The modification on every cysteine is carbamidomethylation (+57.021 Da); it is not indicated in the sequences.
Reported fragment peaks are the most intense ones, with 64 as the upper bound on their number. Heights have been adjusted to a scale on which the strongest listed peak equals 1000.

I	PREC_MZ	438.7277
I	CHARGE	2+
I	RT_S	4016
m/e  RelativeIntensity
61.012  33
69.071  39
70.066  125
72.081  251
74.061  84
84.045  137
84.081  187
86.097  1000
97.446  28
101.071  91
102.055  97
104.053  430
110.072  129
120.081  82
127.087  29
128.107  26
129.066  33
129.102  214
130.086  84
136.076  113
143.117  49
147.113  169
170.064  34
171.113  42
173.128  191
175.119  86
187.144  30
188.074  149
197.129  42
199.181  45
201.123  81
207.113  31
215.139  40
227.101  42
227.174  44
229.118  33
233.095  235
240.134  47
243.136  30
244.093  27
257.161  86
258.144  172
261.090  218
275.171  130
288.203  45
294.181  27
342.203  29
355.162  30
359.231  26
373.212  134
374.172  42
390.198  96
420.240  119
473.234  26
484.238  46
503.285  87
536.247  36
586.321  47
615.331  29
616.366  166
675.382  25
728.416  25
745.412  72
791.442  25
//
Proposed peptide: MELLDQK (confidence 0.98)
Mods: none; Calculated mass: 875.4423 Da; Error: -1.6 ppm; Intensity explained: 65%; Bonds covered: 6 of 6; Order not shown by the fragments: none
Labelled peaks: 84.045 = immonium E-H2O; 84.081 = immonium K-NH3; 86.097 = immonium L/I; 101.071 = immonium Q; 102.055 = immonium E; 104.053 = immonium M; 129.102 = y(1)-H2O; 130.086 = y(1)-NH3; 147.113 = y(1); 199.181 = int LL-CO; 201.123 = int LD-CO; 215.139 = int EL-CO; 227.174 = int LL; 229.118 = int LD; 233.095 = a(2); 243.136 = int EL; 244.093 = int DQ; 257.161 = y(2)-H2O; 258.144 = y(2)-NH3; 261.090 = b(2); 275.171 = y(2); 342.203 = int LLD; 373.212 = y(6)²⁺; 374.172 = b(3); 390.198 = y(3); 503.285 = y(4); 616.366 = y(5); 745.412 = y(6)

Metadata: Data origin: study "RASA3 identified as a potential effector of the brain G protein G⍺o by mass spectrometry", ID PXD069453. Species: Mus musculus. The sample: material: whole brain lysate immunoprecipitate; treatment: anti-Gαo IP, GTPγS; dose: 100 µM nucleotide; extract: gel plug in-gel tryptic digest. Proteolysis was carried out with trypsin. Setup: Q Exactive Plus, HCD.